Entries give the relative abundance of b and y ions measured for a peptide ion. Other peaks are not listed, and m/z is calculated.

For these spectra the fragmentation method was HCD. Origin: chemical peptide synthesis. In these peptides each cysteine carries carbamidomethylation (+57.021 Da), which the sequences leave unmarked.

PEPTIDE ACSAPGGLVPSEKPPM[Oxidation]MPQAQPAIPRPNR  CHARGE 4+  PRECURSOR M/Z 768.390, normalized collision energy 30
175.119  3 y1
232.075  36 b2
319.107  23 b3
390.144  11 b4
460.775  3 y8(2+)
606.315  21 y16(3+)
672.878  11 y12(2+)
753.389  100 y20(3+)
786.412  24 y21(3+)
843.114  4 y23(3+)
860.443  5 y15(2+)
862.121  5 y24(3+)
894.472  74 y25(3+)
895.782  23 b26(3+)
908.969  54 y16(2+)
918.151  8 y26(3+)
947.162  8 y27(3+)
973.017  4 y17(2+)
1129.580  86 y20(2+)

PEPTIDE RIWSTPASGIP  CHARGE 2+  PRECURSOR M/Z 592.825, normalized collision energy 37
116.071  93 y1
229.155  1 y2
456.272  3 b3
543.304  2 b4
644.352  32 b5
812.441  7 b7
899.473  6 b8
956.495  100 b9
1069.579  11 b10

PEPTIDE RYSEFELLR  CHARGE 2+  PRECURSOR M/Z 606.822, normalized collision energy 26
175.119  100 y1
288.203  3 y2
320.172  3 b2
401.287  69 y3
463.224  10 b7(2+)
536.246  37 b4
677.398  32 y5
812.357  88 b6
893.473  19 y7
925.441  58 b7
1038.526  70 b8
1056.536  52 y8

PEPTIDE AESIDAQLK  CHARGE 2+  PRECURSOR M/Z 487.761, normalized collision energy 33
147.113  22 y1
201.087  73 b2
260.197  14 y2
288.119  15 b3
344.205  3 y6(2+)
388.255  8 y3
459.293  25 y4
574.320  71 y5
687.404  18 y6
774.436  100 y7
903.478  3 y8

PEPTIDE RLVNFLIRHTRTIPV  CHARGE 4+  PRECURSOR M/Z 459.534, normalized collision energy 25
118.086  5 y1
215.139  15 y2
270.192  3 b2
369.261  4 b3
402.587  1 y10(3+)
451.610  1 y11(3+)
469.621  1 b11(3+)
483.304  10 b4
489.625  1 y12(3+)
490.293  1 y8(2+)
503.304  6 b12(3+)
540.998  100 b13(3+)
546.835  18 y9(2+)
573.349  1 b14(3+)
575.354  1 b9(2+)
603.378  15 y10(2+)
630.372  6 b5
676.912  6 y11(2+)
686.420  1 y6
733.933  2 y12(2+)

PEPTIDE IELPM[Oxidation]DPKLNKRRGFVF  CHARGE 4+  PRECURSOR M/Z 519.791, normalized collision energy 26
166.086  9 y1
243.134  34 b2
265.155  1 y2
356.218  3 b3
454.610  23 y11(3+)
455.275  6 y7(2+)
492.953  1 y12(3+)
541.964  2 y13(3+)
568.838  1 y9(2+)
574.315  94 y14(3+)
612.010  100 y15(3+)
632.885  1 y10(2+)
637.693  3 b16(3+)
655.024  28 y16(3+)
681.412  6 y11(2+)
715.333  2 b6
738.925  2 y12(2+)
812.443  2 y13(2+)
860.969  9 y14(2+)

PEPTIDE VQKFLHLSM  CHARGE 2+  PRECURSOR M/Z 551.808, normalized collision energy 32
150.058  42 y1
228.134  67 b2
237.090  55 y2
350.174  9 y3
356.229  4 b3
377.224  21 b6(2+)
433.766  13 b7(2+)
438.244  13 y7(2+)
477.282  10 b8(2+)
487.233  49 y4
502.273  10 y8(2+)
503.298  11 b4
600.317  22 y5
616.382  8 b5
747.386  27 y6
753.441  32 b6
866.525  12 b7
875.481  100 y7
1003.539  6 y8

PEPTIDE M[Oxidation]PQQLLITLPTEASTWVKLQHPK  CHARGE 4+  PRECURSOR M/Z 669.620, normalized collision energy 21
244.166  4 y2
381.224  1 y3
541.295  35 y14(3+)
578.989  3 y15(3+)
614.297  4 b5
727.381  7 b6
811.438  100 b21(3+)
811.438  100 y14(2+)
840.465  7 b7
867.981  4 y15(2+)
918.504  8 y16(2+)
941.512  10 b8
975.046  3 y17(2+)
1054.597  2 b9

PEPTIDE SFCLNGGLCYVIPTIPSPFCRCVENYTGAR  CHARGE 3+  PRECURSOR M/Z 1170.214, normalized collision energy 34
175.119  31 y1
235.108  9 b2
395.138  26 b3
681.331  10 y6
907.409  64 y15(2+)
1063.001  100 y18(2+)
1119.543  31 y19(2+)
1169.078  20 y20(2+)
1250.609  19 y21(2+)
1330.625  37 y22(2+)
1444.188  16 y25(2+)